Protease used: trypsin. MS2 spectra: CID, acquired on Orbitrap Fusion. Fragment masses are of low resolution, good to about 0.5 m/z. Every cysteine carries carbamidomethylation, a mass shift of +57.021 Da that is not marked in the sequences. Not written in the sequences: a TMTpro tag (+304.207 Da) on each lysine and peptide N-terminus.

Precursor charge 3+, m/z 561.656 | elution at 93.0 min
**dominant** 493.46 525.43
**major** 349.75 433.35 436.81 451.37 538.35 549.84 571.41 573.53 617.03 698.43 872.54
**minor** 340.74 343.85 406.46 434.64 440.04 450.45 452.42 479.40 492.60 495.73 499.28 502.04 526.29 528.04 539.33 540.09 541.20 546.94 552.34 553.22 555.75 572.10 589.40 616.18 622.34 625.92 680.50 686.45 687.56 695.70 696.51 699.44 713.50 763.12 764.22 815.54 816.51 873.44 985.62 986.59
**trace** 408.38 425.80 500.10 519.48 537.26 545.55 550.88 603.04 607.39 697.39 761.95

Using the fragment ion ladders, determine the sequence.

The precursor at m/z 561.656 with charge 3+ has a neutral mass of 1681.946 Da.

Start at 19.018 (water plus a proton) and follow the y series from the C-terminus:
y1 451.37: +432.35 = K(+304.21)
y2 538.35: +86.98 = S
y3 698.43: +160.08 = C(+57.02)
Delta (MH+ - last y): 984.52 = an open gap

b series, N-terminal end first, starting from the mass of a proton (1.007):
b1 433.35: +432.34 = Q with the terminal +304.21
b? 686.45: +253.10 = a mass that would fit P + R
b? 815.54: +129.09 = E
b? 872.54: +57.00 = G
b? 985.62: +113.08 = L/I
From the final b ion to the full peptide (MH+, water subtracted): 679.32 = an open gap

The steps fix Q(253.10 Da)EGLCSK, where a mass stands for residues that they leave open. I and L are not distinguished.

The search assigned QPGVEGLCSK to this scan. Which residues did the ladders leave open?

PGV weighs 253.143, for the gap of 253.10.
The peptide's calculated mass is 1681.932 Da.

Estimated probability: 0.99
Ions assigned:
349.75 → y3++
408.38 → b5++
433.35 → b1+
434.64 → y5++
436.81 → b6++
451.37 → y1+
452.42 → y1+ M+1
493.46 → b7++
499.28 → y6++
538.35 → y2+
539.33 → y2+ M+1
555.75 → precursor-H2O+++
573.53 → b8++
617.03 → b9++ or y9-H2O++
625.92 → y9++
686.45 → b4+
687.56 → b4+ M+1
698.43 → y3+
699.44 → y3+ M+1
815.54 → b5+
816.51 → b5+ M+1
872.54 → b6+
873.44 → b6+ M+1
985.62 → b7+
986.59 → b7+ M+1